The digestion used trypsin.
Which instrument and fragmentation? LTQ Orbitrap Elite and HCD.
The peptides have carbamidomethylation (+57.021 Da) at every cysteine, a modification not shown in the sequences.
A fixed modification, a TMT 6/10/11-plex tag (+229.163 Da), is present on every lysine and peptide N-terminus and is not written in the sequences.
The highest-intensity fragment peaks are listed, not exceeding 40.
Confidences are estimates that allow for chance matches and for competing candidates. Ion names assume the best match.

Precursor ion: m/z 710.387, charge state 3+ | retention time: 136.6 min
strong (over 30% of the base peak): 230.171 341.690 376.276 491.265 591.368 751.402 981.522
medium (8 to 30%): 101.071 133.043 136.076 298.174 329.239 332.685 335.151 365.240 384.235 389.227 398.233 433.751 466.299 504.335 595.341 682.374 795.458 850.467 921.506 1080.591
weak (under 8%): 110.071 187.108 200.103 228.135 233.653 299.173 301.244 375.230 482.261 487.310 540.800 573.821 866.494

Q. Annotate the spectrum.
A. 376.276: y1+ +K | 504.335: y2+ +Q | 591.368: y3+ +S | 751.402: y4+ +C | 850.467: y5+ +V | 921.506: y6+ +A | 329.239: b1+ +V | 466.299: b2+ +H | 233.653: b2++ | 595.341: b3+ +E | 298.174: b3++ | 682.374: b4+ +S | 341.690: b4++ | 795.458: b5+ +L | 398.233: b5++ | 866.494: b6+ +A | 433.751: b6++ | 981.522: b7+ +D | 491.265: b7++ | 1080.591: b8+ +V | 540.800: b8++ | 487.310: y2-NH3+ | 332.685: b4-H2O++ | 389.227: b5-H2O++ | 482.261: b7-H2O++ | 301.244: a1+ | 200.103: internal QA | 228.135: internal VQ | 299.173: internal VQA | 101.071: immonium Q | 110.071: immonium H | 133.043: immonium C(cam) | 230.171: cleaved tag

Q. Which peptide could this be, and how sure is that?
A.
  VHESLADVQAVCSQK (99%)

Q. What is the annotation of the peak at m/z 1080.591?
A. For m/z 1080.591, the assignment is b8+: the first 8 residues (VHESLADV), charge 1+.

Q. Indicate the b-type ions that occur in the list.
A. b1, b2, b3, b4, b5, b6, b7 and b8.

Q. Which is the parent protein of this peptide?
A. Ribonuclease pancreatic (RNASE1, P61823, Bos taurus), residues 73 to 87.